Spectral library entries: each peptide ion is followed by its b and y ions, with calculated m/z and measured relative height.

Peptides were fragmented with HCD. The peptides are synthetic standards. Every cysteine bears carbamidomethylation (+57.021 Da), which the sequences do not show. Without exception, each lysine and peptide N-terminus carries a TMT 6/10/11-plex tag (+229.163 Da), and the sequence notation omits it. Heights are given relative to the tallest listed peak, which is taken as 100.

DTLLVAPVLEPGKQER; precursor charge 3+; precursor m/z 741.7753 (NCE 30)
Peak: 175.119 / 12 y1+;
Peak: 345.197 / 12 b1+;
Peak: 472.280 / 100 y6++;
Peak: 536.801 / 6 y7++;
Peak: 559.329 / 12 b3+;
Peak: 593.343 / 12 y8++;
Peak: 672.413 / 29 b4+;
Peak: 691.404 / 47 y10++;
Peak: 726.922 / 35 y11++;
Peak: 771.481 / 29 b5+;
Peak: 776.456 / 18 y12++;
Peak: 832.998 / 12 y13++;
Peak: 842.518 / 41 b6+;
Peak: 889.541 / 6 y14++;
Peak: 940.064 / 12 y15++;
Peak: 943.552 / 24 y6+;
Peak: 1025.103 / 12 b15++;
Peak: 1038.640 / 6 b8+;
Peak: 1072.595 / 6 y7+;
Peak: 1280.766 / 12 b10+;
Peak: 1381.800 / 12 y10+

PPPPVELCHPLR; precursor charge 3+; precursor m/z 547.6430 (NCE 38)
Peak: 175.119 / 46 y1+;
Peak: 327.223 / 100 b1+;
Peak: 341.676 / 15 y5++;
Peak: 385.256 / 100 y3+;
Peak: 398.218 / 9 y6++;
Peak: 424.276 / 16 b2+;
Peak: 462.740 / 4 y7++;
Peak: 521.328 / 7 b3+;
Peak: 522.315 / 61 y4+;
Peak: 609.327 / 9 y10++;
Peak: 657.853 / 7 y11++;
Peak: 682.345 / 69 y5+;
Peak: 717.450 / 38 b5+;
Peak: 795.429 / 59 y6+;
Peak: 846.492 / 55 b6+;
Peak: 924.472 / 68 y7+;
Peak: 959.576 / 11 b7+;
Peak: 1023.540 / 20 y8+;
Peak: 1119.607 / 8 b8+;
Peak: 1120.593 / 32 y9+;
Peak: 1217.646 / 4 y10+;
Peak: 1314.699 / 8 y11+

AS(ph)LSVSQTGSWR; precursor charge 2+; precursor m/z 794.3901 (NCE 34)
Peak: 175.119 / 94 y1+;
Peak: 301.207 / 100 b1+;
Peak: 361.198 / 23 y2+;
Peak: 448.230 / 8 y3+;
Peak: 468.206 / 12 b2+;
Peak: 505.252 / 24 y4+;
Peak: 581.290 / 5 b3+;
Peak: 606.299 / 21 y5+;
Peak: 734.358 / 14 y6+;
Peak: 767.390 / 5 b5+;
Peak: 821.390 / 44 y7+;
Peak: 920.458 / 26 y8+;
Peak: 1007.490 / 54 y9+;
Peak: 1120.575 / 54 y10+

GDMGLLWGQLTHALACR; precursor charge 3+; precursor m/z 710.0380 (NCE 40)
Peak: 175.119 / 15 y1+;
Peak: 287.192 / 2 b1+;
Peak: 335.150 / 5 y2+;
Peak: 364.187 / 12 y6++;
Peak: 402.219 / 26 b2+;
Peak: 406.187 / 13 y3+;
Peak: 414.711 / 2 y7++;
Peak: 471.253 / 2 y8++;
Peak: 519.271 / 25 y4+;
Peak: 533.259 / 10 b3+;
Peak: 590.281 / 100 b4+;
Peak: 703.365 / 94 b5+;
Peak: 727.367 / 30 y6+;
Peak: 816.449 / 71 b6+;
Peak: 828.414 / 29 y7+;
Peak: 941.499 / 14 y8+;
Peak: 1002.528 / 5 b7+;
Peak: 1059.549 / 8 b8+;
Peak: 1069.557 / 3 y9+;
Peak: 1126.579 / 16 y10+;
Peak: 1187.608 / 4 b9+;
Peak: 1312.658 / 5 y11+